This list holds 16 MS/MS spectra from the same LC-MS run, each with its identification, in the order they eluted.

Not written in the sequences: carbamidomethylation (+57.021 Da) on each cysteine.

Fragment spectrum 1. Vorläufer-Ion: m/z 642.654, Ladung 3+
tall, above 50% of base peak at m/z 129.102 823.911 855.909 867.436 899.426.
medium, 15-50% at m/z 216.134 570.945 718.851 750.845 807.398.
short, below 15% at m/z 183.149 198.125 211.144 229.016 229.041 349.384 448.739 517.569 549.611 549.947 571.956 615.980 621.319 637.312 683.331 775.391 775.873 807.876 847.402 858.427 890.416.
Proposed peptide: KSPLAQM[+15.9949]EEERREHVA [strong]
Calculated monoisotopic mass: 1924.9425 Da | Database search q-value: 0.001
Matched peaks: 198.125 b2-H2O; 216.134 b2; 448.739 y7++; 570.945 y14+++; 621.319 prec-CH4SO+++; 718.851 y12-CH4SO++; 750.845 y12++; 775.391 y13-CH4SO++; 807.398 y13++; 823.911 y14-CH4SO++; 847.402 y14-NH3++; 855.909 y14++; 867.436 y15-CH4SO++; 890.416 y15-H2O++; 899.426 y15++

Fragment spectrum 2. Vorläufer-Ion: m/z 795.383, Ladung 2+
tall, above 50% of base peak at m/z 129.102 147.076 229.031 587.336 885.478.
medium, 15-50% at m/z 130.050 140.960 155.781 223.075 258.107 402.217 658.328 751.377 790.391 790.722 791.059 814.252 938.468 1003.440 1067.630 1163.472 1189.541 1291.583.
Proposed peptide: KCIGKPGGSLDNSEQ [strong]
Calculated monoisotopic mass: 1588.7515 Da | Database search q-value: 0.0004
Matched peaks: 130.050 y1-NH3; 147.076 y1; 258.107 y2-H2O; 402.217 b3; 587.336 b5; 885.478 b9; 1003.440 y10

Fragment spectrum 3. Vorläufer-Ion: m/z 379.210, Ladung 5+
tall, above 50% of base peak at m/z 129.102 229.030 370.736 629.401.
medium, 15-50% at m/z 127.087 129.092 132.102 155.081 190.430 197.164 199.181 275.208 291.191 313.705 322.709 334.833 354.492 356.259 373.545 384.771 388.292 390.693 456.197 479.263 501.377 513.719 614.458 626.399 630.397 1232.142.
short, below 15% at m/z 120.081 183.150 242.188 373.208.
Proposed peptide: KHNEETGDNVGPLIIKK [strong]
Calculated monoisotopic mass: 1891.0163 Da | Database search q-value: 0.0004
Matched peaks: 129.102 y1-H2O; 275.208 y2; 356.259 y6++; 384.771 y7++; 388.292 y3; 456.197 b8++; 501.377 y4; 614.458 y5

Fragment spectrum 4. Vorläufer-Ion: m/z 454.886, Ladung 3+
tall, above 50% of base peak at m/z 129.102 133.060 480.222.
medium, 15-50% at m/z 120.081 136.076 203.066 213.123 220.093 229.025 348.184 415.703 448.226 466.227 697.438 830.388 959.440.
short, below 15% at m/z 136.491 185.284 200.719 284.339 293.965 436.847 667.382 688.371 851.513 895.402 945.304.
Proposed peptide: KHQAFM[+15.9949]AELASN [strong]
Calculated monoisotopic mass: 1361.6398 Da | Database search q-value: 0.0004
Matched peaks: 120.081 imm(F); 133.060 y1; 203.066 y2-NH3; 220.093 y2; 415.703 b7++; 448.226 b4-NH3; 480.222 b8++; 830.388 b7; 959.440 b8

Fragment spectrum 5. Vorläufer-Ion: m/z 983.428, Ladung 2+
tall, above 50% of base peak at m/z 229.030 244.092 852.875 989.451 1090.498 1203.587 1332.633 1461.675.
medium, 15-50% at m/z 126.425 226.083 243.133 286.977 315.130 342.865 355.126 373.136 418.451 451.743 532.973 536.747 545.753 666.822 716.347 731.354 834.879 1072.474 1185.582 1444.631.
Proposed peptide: KTAENATSGETLEENEAGD [strong]
Calculated monoisotopic mass: 1964.8447 Da | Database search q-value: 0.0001
Matched peaks: 243.133 int. LE; 244.092 y3-H2O; 315.130 int. AEN; 373.136 y4-H2O; 536.747 b11-H2O++; 545.753 b11++; 666.822 b13++; 716.347 b7; 852.875 b16++; 989.451 b10; 1072.474 b11-H2O; 1090.498 b11; 1185.582 b12-H2O; 1203.587 b12; 1332.633 b13; 1444.631 b14-NH3; 1461.675 b14

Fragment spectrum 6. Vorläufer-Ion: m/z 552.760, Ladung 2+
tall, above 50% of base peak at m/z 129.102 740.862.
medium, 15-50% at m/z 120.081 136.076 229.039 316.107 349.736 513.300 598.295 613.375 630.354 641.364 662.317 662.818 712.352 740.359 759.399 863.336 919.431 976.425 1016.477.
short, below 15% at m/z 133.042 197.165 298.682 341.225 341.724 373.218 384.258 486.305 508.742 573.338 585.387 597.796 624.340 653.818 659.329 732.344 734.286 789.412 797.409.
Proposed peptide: KIEDFGVHC [strong]
Calculated monoisotopic mass: 1103.5070 Da | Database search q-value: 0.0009
Matched peaks: 120.081 imm(F); 133.042 imm(C(cam)); 316.107 y2; 734.286 y6; 789.412 b7; 863.336 y7; 976.425 y8
Likely co-fragmented peptide: KAALEQPCEGSLTRP [z=3] - 373.218 y3; 384.258 b4; 486.305 y4; 513.300 b5; 573.338 y5; 630.354 y6; 641.364 b6; 759.399 y7; 919.431 y8; 1016.477 y9

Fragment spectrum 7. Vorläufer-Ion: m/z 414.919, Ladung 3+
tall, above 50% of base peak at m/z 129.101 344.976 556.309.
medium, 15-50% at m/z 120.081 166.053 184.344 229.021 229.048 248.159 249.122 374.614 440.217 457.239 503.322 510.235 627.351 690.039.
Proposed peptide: KDVNVAIAAIKT [strong]
Calculated monoisotopic mass: 1241.7343 Da | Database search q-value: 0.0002
Matched peaks: 248.159 y2; 440.217 b4-NH3; 457.239 b4; 503.322 y5; 556.309 b5; 627.351 b6

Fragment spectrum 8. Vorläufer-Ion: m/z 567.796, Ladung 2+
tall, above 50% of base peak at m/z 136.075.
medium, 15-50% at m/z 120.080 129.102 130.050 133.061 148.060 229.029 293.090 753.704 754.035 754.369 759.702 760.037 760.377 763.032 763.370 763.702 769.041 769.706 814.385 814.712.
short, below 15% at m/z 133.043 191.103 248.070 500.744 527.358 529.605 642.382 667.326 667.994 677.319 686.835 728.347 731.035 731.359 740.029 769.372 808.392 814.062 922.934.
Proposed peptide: KATILDLSCN [strong]
Calculated monoisotopic mass: 1133.5751 Da | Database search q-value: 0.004
Matched peaks: 133.043 imm(C(cam)); 133.061 y1; 293.090 y2; 527.358 b5; 642.382 b6

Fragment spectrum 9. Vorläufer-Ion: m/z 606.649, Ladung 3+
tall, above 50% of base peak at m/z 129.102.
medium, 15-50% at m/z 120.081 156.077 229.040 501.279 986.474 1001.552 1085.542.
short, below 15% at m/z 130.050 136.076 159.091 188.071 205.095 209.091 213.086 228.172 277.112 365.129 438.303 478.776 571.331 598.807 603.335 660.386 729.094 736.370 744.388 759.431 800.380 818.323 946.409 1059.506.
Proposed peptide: KAFALEVIKSTHQCW [strong]
Calculated monoisotopic mass: 1816.9294 Da | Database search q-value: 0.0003
Matched peaks: 120.081 imm(F); 159.091 imm(W); 205.095 y1; 365.129 y2; 736.370 y12++; 759.431 b7; 818.323 y6; 946.409 y7; 1059.506 y8

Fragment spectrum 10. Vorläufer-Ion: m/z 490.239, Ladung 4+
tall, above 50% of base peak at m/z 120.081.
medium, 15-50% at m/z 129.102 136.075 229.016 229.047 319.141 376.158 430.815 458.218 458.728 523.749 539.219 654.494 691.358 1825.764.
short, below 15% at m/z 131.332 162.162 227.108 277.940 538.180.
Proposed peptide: KTKPSDEEMLFIYGHY [strong]
Calculated monoisotopic mass: 1956.9292 Da | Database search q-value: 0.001
Matched peaks: 120.081 imm(F); 136.075 imm(Y); 319.141 y2; 376.158 y3; 458.218 b8++; 523.749 b9++; 539.219 y4

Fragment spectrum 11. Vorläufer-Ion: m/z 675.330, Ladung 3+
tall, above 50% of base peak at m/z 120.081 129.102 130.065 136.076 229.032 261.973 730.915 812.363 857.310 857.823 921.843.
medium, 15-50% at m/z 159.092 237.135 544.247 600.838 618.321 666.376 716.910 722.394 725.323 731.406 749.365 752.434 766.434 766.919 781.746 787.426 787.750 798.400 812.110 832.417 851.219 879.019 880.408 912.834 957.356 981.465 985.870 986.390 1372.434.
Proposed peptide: KQEESITVQTMMNTLRD [strong]
Calculated monoisotopic mass: 2022.9714 Da | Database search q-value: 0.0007
Matched peaks: 120.081 b2-H2O++; 618.321 y5; 749.365 y6; 798.400 b7-H2O; 880.408 y7; 981.465 y8

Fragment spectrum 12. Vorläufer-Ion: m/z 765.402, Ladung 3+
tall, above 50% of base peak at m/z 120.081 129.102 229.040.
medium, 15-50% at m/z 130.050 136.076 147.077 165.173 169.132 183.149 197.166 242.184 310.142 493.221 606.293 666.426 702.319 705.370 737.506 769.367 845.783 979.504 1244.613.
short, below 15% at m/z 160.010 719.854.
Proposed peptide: KLTVSWLKDDEPLYIGNRM[+15.9949] [strong]
Calculated monoisotopic mass: 2293.1777 Da | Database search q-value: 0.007
Matched peaks: 136.076 imm(Y); 242.184 b2; 493.221 y4; 606.293 y5; 705.370 y6-CH4SO; 769.367 y6; 979.504 y8

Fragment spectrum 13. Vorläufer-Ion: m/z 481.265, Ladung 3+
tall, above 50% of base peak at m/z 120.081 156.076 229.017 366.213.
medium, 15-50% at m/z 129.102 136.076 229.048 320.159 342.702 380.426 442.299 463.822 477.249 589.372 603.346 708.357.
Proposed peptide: KSLIFPNFEPLH [strong]
Calculated monoisotopic mass: 1440.7765 Da | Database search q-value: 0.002
Matched peaks: 120.081 imm(F); 156.076 y1; 366.213 y3; 442.299 b4; 477.249 y4-H2O; 589.372 b5

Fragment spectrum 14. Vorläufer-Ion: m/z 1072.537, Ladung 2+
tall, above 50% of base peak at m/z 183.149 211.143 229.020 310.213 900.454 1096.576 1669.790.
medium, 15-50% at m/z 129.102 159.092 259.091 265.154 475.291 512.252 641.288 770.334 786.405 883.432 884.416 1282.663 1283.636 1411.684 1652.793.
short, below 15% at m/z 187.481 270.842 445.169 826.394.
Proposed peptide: KTSQGNAVNPVWEEEPIVF [strong]
Calculated monoisotopic mass: 2143.0586 Da | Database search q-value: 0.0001
Matched peaks: 159.092 imm(W); 183.149 int. PI-CO; 211.143 int. PI; 259.091 int. EE; 265.154 y2; 310.213 int. PIV; 445.169 int. WEE; 475.291 y4; 512.252 int. PVWE; 641.288 int. PVWEE; 770.334 int. PVWEEE; 786.405 b8; 826.394 b15-H2O++; 883.432 b9-NH3; 900.454 b9; 1096.576 b11; 1282.663 b12; 1411.684 b13; 1669.790 b15

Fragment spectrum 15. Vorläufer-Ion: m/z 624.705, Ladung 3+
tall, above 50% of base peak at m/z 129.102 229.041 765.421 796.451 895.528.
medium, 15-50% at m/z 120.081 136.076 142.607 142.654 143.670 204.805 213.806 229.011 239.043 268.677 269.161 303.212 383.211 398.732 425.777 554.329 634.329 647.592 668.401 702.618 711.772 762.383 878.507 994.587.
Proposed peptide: KDITPLQVVLPNTALHL [strong]
Calculated monoisotopic mass: 1871.0880 Da | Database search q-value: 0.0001
Matched peaks: 269.161 y2; 383.211 y7++; 398.732 b7++; 554.329 y5; 634.329 int. PNTALH; 668.401 b6; 765.421 y7; 796.451 b7; 878.507 y8; 895.528 b8; 994.587 b9

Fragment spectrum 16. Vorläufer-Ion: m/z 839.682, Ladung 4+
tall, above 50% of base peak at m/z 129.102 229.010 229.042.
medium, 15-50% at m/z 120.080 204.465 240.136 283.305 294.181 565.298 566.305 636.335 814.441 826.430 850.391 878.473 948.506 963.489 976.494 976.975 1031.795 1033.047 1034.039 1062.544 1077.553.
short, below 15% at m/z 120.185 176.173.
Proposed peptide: KSPASDTYIVFGEAKIEDLSQQAQLAAAEKF [strong]
Calculated monoisotopic mass: 3354.6984 Da | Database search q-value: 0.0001
Matched peaks: 120.080 imm(F); 294.181 y2; 565.298 y5; 636.335 y6; 850.391 b8; 948.506 y9; 963.489 b9; 976.494 b18++; 1033.047 b19++; 1062.544 b10

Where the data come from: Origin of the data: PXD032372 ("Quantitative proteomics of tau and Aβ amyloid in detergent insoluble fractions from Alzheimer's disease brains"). The sample material stems from Homo sapiens. Sample conditions: material: frontal cortex; clinical group: Alzheimer's disease. Proteolytic enzyme: Lys-N. Which instrument and fragmentation? Orbitrap Eclipse and HCD.